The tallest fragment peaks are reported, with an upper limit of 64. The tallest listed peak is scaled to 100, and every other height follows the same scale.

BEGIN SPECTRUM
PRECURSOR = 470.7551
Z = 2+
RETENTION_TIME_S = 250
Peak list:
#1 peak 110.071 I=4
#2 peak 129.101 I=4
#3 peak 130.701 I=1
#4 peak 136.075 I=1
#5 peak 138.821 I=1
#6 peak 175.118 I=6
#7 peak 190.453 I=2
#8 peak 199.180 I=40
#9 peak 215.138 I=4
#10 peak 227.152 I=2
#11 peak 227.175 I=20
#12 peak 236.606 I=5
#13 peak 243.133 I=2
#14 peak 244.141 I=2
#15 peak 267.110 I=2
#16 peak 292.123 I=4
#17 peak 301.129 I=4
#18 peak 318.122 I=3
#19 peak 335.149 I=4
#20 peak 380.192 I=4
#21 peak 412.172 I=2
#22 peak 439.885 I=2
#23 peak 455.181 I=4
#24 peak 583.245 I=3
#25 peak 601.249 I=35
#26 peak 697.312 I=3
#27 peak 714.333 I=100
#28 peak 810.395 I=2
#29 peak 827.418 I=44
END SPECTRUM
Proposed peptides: {"ILLEHC[Carbamidomethyl]R": "tentative, 60%", "LLLEHC[Carbamidomethyl]R": "doubtful, 35%"}
The I/L forms fit the peaks equally well.
Precursor neutral mass: 939.496 Da
Labelled peaks for the first candidate:
- immonium H, 110.071
- y1, 175.118
- a2, 199.180
- int(LE-CO), 215.138
- b2, 227.175
- int(LE), 243.133
- int(EH), 267.110
- y4-H2O 2+, 292.123
- y4 2+, 301.129
- y2-NH3, 318.122
- y2, 335.149
- int(LEH), 380.192
- y3-NH3, 455.181
- y4-H2O, 583.245
- y4, 601.249
- y5-NH3, 697.312
- y5, 714.333
- y6-NH3, 810.395
- y6, 827.418

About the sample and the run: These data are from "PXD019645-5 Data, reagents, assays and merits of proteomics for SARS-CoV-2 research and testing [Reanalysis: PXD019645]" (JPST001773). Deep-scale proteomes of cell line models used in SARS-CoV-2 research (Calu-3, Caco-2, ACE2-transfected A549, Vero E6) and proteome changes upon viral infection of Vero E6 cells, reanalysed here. Proteins were proteolysed with trypsin. Mass spectrometer used: Orbitrap Fusion Lumos.